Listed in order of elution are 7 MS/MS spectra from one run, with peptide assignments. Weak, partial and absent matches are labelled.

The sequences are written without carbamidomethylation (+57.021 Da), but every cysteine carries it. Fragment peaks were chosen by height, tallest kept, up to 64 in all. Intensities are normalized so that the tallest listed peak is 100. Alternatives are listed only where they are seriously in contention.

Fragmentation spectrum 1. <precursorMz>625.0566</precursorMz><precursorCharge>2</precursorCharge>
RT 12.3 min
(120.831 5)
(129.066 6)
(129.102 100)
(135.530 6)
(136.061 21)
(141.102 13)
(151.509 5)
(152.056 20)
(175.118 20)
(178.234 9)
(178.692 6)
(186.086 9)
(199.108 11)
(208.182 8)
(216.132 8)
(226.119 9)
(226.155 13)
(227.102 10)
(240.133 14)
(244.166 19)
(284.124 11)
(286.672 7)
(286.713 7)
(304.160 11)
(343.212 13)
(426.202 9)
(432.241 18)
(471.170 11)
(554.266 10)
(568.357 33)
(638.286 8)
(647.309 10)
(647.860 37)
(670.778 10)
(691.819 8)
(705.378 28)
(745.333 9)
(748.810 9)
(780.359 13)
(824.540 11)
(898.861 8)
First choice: no peptide assigned

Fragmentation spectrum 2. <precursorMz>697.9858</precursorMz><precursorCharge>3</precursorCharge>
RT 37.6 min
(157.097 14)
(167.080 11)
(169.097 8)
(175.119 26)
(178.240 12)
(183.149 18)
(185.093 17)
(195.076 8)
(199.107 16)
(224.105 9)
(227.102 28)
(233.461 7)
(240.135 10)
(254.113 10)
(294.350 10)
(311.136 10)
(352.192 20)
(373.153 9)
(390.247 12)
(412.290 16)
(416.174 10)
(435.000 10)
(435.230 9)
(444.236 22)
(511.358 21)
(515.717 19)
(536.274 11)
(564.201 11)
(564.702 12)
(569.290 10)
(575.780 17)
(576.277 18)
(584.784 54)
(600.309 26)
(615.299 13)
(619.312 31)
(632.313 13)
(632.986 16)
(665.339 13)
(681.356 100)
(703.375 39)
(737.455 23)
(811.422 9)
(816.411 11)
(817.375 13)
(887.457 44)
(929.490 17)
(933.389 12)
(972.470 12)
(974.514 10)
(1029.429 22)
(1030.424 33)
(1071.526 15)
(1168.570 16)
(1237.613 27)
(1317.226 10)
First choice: MGPSSSPIPS[Phospho]PSPSPTDSKR
Reliability: 0.90
What each peak is:
(157.097 14) [none]
(167.080 11) [none]
(169.097 8) [none]
(175.119 26) [y(1)]
(178.240 12) [none]
(183.149 18) [none]
(185.093 17) [none]
(195.076 8) [none]
(199.107 16) [none]
(224.105 9) [none]
(227.102 28) [none]
(233.461 7) [none]
(240.135 10) [none]
(254.113 10) [none]
(294.350 10) [none]
(311.136 10) [none]
(352.192 20) [y(6)(2+)]
(373.153 9) [b(4)]
(390.247 12) [y(3)]
(412.290 16) [none]
(416.174 10) [none]
(435.000 10) [none]
(435.230 9) [y(8)-H2O(2+)]
(444.236 22) [y(8)(2+)]
(511.358 21) [none]
(515.717 19) [none]
(536.274 11) [y(10)(2+)]
(564.201 11) [none]
(564.702 12) [none]
(569.290 10) [int PSSSPI]
(575.780 17) [none]
(576.277 18) [none]
(584.784 54) [none]
(600.309 26) [none]
(615.299 13) [none]
(619.312 31) [y(12)-H3PO4(2+)]
(632.313 13) [none]
(632.986 16) [none]
(665.339 13) [none]
(681.356 100) [none]
(703.375 39) [y(6)]
(737.455 23) [none]
(811.422 9) [y(16)-H3PO4(2+)]
(816.411 11) [none]
(817.375 13) [none]
(887.457 44) [y(8)]
(929.490 17) [none]
(933.389 12) [none]
(972.470 12) [none]
(974.514 10) [none]
(1029.429 22) [none]
(1030.424 33) [none]
(1071.526 15) [y(10)]
(1168.570 16) [none]
(1237.613 27) [y(12)-H3PO4]
(1317.226 10) [none]

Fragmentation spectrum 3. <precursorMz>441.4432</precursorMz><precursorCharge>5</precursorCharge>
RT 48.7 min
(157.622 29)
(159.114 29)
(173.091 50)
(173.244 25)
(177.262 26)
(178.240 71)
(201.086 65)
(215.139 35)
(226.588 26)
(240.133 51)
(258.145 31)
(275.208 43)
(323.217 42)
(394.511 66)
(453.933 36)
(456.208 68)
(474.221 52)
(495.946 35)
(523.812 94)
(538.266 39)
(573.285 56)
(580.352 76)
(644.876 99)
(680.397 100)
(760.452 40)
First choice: no reliable match

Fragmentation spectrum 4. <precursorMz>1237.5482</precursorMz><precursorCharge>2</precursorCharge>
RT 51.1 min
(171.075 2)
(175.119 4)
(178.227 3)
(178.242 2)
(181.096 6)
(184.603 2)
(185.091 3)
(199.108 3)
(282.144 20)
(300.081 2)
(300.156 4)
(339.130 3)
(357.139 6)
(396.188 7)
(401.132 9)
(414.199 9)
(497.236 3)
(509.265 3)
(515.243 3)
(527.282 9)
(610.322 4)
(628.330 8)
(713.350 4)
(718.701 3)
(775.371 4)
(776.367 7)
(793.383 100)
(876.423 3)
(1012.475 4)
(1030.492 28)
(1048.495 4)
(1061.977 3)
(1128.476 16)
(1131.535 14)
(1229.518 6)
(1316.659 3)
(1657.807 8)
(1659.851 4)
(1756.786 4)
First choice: no reliable match

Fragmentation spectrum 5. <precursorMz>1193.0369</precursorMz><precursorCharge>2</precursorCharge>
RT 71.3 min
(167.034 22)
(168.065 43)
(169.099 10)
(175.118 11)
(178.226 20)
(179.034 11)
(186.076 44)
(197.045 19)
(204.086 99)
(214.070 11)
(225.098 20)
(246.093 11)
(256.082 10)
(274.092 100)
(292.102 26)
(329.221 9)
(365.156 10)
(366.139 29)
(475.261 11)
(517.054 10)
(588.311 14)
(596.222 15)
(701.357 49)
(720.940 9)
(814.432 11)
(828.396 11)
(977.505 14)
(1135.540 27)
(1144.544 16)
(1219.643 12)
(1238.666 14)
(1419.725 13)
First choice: HSSATES[Phospho]ADSIEIYIPEAQTR
Reliability: 0.35
Other contenders: HSS[Phospho]ATESADSIEIYIPEAQTR, 0.30; HSSAT[Phospho]ESADSIEIYIPEAQTR, 0.20; another sequence or form, 0.15
The site of the modification is ambiguous.
What each peak is (best match):
(167.034 22) [none]
(168.065 43) [none]
(169.099 10) [none]
(175.118 11) [y(1)]
(178.226 20) [none]
(179.034 11) [none]
(186.076 44) [none]
(197.045 19) [none]
(204.086 99) [none]
(214.070 11) [none]
(225.098 20) [b(2)]
(246.093 11) [none]
(256.082 10) [none]
(274.092 100) [none]
(292.102 26) [none]
(329.221 9) [none]
(365.156 10) [b(4)-H2O]
(366.139 29) [none]
(475.261 11) [y(4)]
(517.054 10) [none]
(588.311 14) [none]
(596.222 15) [none]
(701.357 49) [y(6)]
(720.940 9) [none]
(814.432 11) [y(7)]
(828.396 11) [none]
(977.505 14) [y(8)]
(1135.540 27) [none]
(1144.544 16) [none]
(1219.643 12) [y(10)]
(1238.666 14) [none]
(1419.725 13) [y(12)]

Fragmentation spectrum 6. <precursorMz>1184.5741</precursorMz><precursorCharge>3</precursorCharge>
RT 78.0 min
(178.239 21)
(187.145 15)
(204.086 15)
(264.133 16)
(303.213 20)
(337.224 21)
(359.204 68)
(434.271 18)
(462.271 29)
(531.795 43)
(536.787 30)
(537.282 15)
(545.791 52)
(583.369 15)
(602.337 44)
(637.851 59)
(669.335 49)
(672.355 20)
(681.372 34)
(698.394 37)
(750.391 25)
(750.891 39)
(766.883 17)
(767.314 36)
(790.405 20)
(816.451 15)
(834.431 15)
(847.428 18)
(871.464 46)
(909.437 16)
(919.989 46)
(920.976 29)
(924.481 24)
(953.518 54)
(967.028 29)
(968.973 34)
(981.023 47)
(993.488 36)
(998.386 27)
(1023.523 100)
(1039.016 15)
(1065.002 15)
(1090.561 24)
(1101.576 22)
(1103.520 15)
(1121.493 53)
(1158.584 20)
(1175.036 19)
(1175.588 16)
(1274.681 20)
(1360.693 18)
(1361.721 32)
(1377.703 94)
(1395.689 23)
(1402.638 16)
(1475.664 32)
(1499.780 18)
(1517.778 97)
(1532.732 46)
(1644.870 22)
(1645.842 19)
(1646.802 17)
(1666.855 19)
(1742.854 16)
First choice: RLNNLSPASHLASSS[Phospho]PPPGLPSGLPSGLPSGS[Phospho]PSR
Reliability: 0.65
Other contenders: RLNNLSPASHLASS[Phospho]SPPPGLPSGLPSGLPSGS[Phospho]PSR, 0.10; RLNNLSPASHLAS[Phospho]SSPPPGLPSGLPSGLPSGS[Phospho]PSR, 0.10; another sequence or form, 0.15
The site of the modification is ambiguous.
What each peak is (best match):
(178.239 21) [none]
(187.145 15) [none]
(204.086 15) [none]
(264.133 16) [none]
(303.213 20) [none]
(337.224 21) [none]
(359.204 68) [y(3)]
(434.271 18) [none]
(462.271 29) [int PPPGL]
(531.795 43) [none]
(536.787 30) [b(10)-H2O(2+)]
(537.282 15) [b(10)-NH3(2+)]
(545.791 52) [b(10)(2+)]
(583.369 15) [none]
(602.337 44) [b(11)(2+)]
(637.851 59) [b(12)(2+)]
(669.335 49) [y(7)-H3PO4]
(672.355 20) [b(13)-H2O(2+)]
(681.372 34) [b(13)(2+)]
(698.394 37) [b(6)]
(750.391 25) [none]
(750.891 39) [none]
(766.883 17) [none]
(767.314 36) [y(7)]
(790.405 20) [none]
(816.451 15) [none]
(834.431 15) [none]
(847.428 18) [none]
(871.464 46) [y(19)-H3PO4(2+)]
(909.437 16) [none]
(919.989 46) [y(20)-H3PO4(2+)]
(920.976 29) [none]
(924.481 24) [none]
(953.518 54) [b(9)]
(967.028 29) [none]
(968.973 34) [y(20)(2+)]
(981.023 47) [none]
(993.488 36) [none]
(998.386 27) [none]
(1023.523 100) [y(11)-H3PO4]
(1039.016 15) [b(20)(2+)]
(1065.002 15) [none]
(1090.561 24) [b(10)]
(1101.576 22) [none]
(1103.520 15) [none]
(1121.493 53) [y(11)]
(1158.584 20) [none]
(1175.036 19) [y(24)(2+)]
(1175.588 16) [none]
(1274.681 20) [b(12)]
(1360.693 18) [none]
(1361.721 32) [b(13)]
(1377.703 94) [y(15)-H3PO4]
(1395.689 23) [none]
(1402.638 16) [none]
(1475.664 32) [y(15)]
(1499.780 18) [none]
(1517.778 97) [b(15)-H3PO4]
(1532.732 46) [none]
(1644.870 22) [y(18)-H3PO4]
(1645.842 19) [none]
(1646.802 17) [none]
(1666.855 19) [none]
(1742.854 16) [y(18)]

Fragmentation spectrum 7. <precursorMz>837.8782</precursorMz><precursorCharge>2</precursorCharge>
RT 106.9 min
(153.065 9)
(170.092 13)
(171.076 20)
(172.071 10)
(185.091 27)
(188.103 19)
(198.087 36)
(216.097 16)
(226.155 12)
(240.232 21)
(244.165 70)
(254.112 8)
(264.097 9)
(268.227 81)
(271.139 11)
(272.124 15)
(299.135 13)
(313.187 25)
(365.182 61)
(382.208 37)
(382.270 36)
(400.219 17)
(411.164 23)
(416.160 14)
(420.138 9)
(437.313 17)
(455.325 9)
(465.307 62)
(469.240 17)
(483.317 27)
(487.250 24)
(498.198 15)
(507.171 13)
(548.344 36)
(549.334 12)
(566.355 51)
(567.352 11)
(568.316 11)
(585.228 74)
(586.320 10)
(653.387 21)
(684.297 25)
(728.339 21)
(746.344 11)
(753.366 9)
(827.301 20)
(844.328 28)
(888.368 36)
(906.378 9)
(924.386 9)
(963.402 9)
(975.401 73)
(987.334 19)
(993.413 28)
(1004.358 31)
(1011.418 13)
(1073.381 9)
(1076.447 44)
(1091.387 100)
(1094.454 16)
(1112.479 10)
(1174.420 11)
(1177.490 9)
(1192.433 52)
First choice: no reliable match

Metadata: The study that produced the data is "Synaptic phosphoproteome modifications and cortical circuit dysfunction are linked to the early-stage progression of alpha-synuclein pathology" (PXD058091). Organism: Mus musculus. Sample details: strain: C57; material: sensorimotor cortex homogenate; treatment: alpha-synuclein preformed fibrils; time: 3 months post-injection; extract: phosphopeptide enrichment (PolyMAC). Peptides were produced with trypsin as the protease. The spectra come from Orbitrap Fusion Lumos, and fragmentation was by HCD.